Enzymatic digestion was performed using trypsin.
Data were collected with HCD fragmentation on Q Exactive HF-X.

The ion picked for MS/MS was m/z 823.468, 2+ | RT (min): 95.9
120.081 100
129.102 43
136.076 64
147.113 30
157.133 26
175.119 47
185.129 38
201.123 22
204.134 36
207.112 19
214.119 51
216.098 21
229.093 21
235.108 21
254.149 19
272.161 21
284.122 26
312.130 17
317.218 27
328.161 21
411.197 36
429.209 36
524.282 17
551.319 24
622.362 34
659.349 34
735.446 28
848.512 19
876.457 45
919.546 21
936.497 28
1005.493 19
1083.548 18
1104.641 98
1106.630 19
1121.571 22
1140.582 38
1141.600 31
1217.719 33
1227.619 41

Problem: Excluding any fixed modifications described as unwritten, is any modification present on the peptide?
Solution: No, nothing to report.

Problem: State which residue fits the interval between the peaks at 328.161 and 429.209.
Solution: Between the peaks lies a gap of 101.048, matching threonine (T), for which the residue mass is 101.048.

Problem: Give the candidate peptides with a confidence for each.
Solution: VNNTIGQALLASFLGK
Match probability: 99%
Could also be: n/a

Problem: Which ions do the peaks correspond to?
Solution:
- 120.081: imm. F
- 129.102: y1-H2O
- 147.113: y1
- 157.133: int(AL-CO)
- 185.129: int(AL)
- 204.134: y2
- 207.112: int(SF-CO)
- 214.119: b2
- 216.098: int(NT)
- 229.093: int(NN)
- 235.108: int(SF)
- 254.149: int(TIG-H2O)
- 272.161: int(TIG)
- 317.218: y3
- 328.161: b3
- 411.197: b4-H2O
- 429.209: b4
- 524.282: b5-H2O
- 551.319: y5
- 622.362: y6
- 735.446: y7
- 1104.641: y11
- 1217.719: y12

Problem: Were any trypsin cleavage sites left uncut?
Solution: No.

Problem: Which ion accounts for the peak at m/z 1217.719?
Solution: m/z 1217.719 corresponds to y12, i.e. the last 12 residues (IGQALLASFLGK), charge 1+.

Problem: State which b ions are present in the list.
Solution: b2, b3 and b4.

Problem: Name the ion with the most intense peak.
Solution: The peak at m/z 120.081 belongs to imm. F, i.e. the immonium ion of phenylalanine.